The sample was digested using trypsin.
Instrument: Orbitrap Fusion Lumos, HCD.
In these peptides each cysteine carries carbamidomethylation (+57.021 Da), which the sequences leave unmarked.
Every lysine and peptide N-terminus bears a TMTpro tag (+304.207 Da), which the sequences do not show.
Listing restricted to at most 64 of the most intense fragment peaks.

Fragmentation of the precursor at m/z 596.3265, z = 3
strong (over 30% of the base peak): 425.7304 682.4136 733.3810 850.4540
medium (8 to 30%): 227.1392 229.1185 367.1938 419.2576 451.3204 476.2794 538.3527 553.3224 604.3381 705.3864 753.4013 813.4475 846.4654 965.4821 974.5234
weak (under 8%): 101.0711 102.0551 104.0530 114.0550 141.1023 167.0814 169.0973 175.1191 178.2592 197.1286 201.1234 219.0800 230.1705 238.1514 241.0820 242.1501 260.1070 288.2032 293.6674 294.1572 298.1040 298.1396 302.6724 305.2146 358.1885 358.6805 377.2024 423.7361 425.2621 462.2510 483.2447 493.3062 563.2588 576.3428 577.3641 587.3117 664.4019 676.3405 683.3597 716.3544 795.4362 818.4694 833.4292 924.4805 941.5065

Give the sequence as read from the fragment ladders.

The precursor ion at m/z 596.3265 carries charge 3+, so its neutral mass is 1785.958 Da.

Here is the y series, read from the C-terminus and starting from water plus a proton (19.018):
y1 451.3204: +432.3026 = K(+304.21)
y2 538.3527: +87.0323 = S
y? 813.4475: +275.0948 = a gap that fits M(+15.99) + Q (order open)
y? 941.5065: +128.0590 = Q
Whole peptide (MH+) minus the last y ion: 845.46 = a gap (residues unknown)

b series, read from the N-terminus, starting from a proton (1.007):
b1 419.2576: +418.2503 = N with the terminal +304.21
b2 476.2794: +57.0218 = G
b3 604.3381: +128.0587 = Q
b4 733.3810: +129.0429 = E
b5 846.4654: +113.0844 = L/I
b6 974.5234: +128.0580 = Q

Sequence with mass gaps: NGQELQ(275.0948 Da)SK. Read L as L or I.

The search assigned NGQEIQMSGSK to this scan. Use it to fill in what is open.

- MSG: calculated 275.094, observed 275.0948
The whole peptide comes to 1785.954 Da, against 1785.958 measured.

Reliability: confident
Fragment annotation: immonium Q (101.0711), immonium E (102.0551), immonium M (104.0530), int. MS (219.0800), int. IQ (242.1501), int. QM (260.1070), intact tag (305.2146), b1+ (419.2576), y1+ (451.3204), y6-H2O++ (462.2510), b2+ (476.2794), y2+ (538.3527), a3+ (576.3428), y3-H2O+ (577.3641), b3-NH3+ (587.3117), b3+ (604.3381), y4-H2O+ (664.4019), y10-NH3++ (676.3405), a4+ (705.3864), b4-NH3+ (716.3544), b4+ (733.3810), y5-H2O+ (795.4362), y5+ (813.4475), a5+ (818.4694), b5+ (846.4654), y6-NH3+ (924.4805), y6+ (941.5065), b6+ (974.5234)